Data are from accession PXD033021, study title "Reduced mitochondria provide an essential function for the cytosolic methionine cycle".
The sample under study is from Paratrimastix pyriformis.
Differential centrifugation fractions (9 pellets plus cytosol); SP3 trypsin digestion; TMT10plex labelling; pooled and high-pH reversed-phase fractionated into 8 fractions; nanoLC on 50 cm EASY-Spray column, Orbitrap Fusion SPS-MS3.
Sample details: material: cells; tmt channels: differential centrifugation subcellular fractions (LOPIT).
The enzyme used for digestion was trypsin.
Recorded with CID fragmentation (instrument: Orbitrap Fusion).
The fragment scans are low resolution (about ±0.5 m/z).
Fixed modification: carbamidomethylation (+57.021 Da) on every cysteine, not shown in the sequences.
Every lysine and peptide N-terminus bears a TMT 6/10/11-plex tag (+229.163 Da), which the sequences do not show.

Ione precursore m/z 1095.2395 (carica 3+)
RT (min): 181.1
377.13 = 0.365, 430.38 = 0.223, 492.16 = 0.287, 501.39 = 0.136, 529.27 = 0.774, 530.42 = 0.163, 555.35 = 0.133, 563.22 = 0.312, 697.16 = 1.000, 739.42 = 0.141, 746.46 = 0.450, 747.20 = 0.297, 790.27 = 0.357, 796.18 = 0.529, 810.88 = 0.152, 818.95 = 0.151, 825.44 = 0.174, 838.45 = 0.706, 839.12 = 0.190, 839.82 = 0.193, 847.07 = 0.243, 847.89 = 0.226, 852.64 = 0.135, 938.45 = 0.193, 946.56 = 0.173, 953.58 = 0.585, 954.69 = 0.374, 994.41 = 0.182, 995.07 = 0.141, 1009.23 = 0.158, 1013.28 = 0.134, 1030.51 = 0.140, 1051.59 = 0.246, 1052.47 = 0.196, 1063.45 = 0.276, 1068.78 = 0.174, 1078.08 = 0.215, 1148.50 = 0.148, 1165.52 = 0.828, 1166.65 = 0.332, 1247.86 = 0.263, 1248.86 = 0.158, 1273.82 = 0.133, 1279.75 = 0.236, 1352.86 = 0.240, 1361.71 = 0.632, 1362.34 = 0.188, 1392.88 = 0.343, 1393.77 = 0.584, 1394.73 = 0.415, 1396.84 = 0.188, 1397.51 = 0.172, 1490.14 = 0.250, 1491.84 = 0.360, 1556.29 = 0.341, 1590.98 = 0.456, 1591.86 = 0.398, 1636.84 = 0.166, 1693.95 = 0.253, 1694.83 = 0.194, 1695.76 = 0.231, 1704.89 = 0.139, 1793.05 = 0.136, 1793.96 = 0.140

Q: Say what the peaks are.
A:
- 697.16: y(12)++ or b(11)++
- 1165.52: y(10)
- 529.27: b(3)
- 838.45: b(6)
- 1361.71: b(23)++
- 953.58: b(7)
- 1393.77: y(12)
- 796.18: b(13)++
- 1590.98: b(13)
- 746.46: b(12)++
- 1394.73: y(12) iso1
- 1591.86: b(13) iso1
- 954.69: b(7) iso1
- 377.13: y(3)
- 1491.84: b(12)
- 790.27: y(7)
- 1392.88: b(11)
- 1166.65: y(10) iso1
- 563.22: y(5)
- 492.16: y(4)
- 1247.86: b(21)++
- 1490.14: b(26)++
- 1279.75: b(10)
- 430.38: b(2)
- 1396.84: b(24)++
- 530.42: b(3) iso1
- 818.95: y(14)++
- 1148.50: y(10)-NH3
- 739.42: b(5)
- 1704.89: b(15)
- 501.39: a(3)

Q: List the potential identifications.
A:
* SLVPLVDPTQIVVGGWDINNM(ox)NLADAMR [secure]